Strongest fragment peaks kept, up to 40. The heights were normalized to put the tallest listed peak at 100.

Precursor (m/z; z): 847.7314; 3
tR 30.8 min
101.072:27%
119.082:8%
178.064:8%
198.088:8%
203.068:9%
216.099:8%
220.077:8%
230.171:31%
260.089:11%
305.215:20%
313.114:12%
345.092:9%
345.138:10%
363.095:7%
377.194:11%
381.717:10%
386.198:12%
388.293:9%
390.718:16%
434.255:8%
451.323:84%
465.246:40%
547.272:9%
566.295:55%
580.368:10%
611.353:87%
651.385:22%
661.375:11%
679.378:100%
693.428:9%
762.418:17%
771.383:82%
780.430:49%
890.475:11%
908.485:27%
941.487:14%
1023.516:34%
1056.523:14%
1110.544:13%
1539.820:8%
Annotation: imm(Q) at 101.07, int(SQ-18) at 198.09, int(DS) at 203.07, int(SQ) at 216.10, int(SDG) at 260.09, intact tag at 305.22, int(C[Carbamidomethyl]SD) at 363.10, y3^2+ at 386.20, y1 at 451.32, b1 at 465.25, b2 at 566.30, y2 at 611.35, a3 at 651.39, b3-18 at 661.38, b3 at 679.38, b4-18 at 762.42, y3 at 771.38, b4 at 780.43, b5-18 at 890.48, b5 at 908.49, y5 at 941.49, b6 at 1023.52, y6 at 1056.52, b7 at 1110.54
Hits: {"[TMTpro]-C[Carbamidomethyl]TLTQDSQC[Carbamidomethyl]SDGLC[Carbamidomethyl]C[Carbamidomethyl]K[TMTpro]": "high"}
Modifications: a TMTpro tag on the N-terminus, carbamidomethylation on C1, carbamidomethylation on C9, carbamidomethylation on C14, carbamidomethylation on C15 and a TMTpro tag on K16
Formula: C88[13C]14H171N25[15N]4O37S4
Theoretical neutral mass: 2540.1625 Da
Matched intensity: 81%
Cleavages seen: 12 of 15
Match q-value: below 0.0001
Source protein: Disintegrin and metalloproteinase domain-containing protein 22 (Adam22, Q9R1V6)
Residues: 475-490
Organism: Mus musculus

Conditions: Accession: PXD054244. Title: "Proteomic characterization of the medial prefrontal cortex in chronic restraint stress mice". The material is from Mus musculus. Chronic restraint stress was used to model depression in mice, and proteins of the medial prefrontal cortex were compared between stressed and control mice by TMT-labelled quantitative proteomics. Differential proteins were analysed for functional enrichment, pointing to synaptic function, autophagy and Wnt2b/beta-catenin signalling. The sample: material: medial prefrontal cortex. Proteins were subjected to digestion with trypsin. The measurements were made on Orbitrap Fusion Lumos.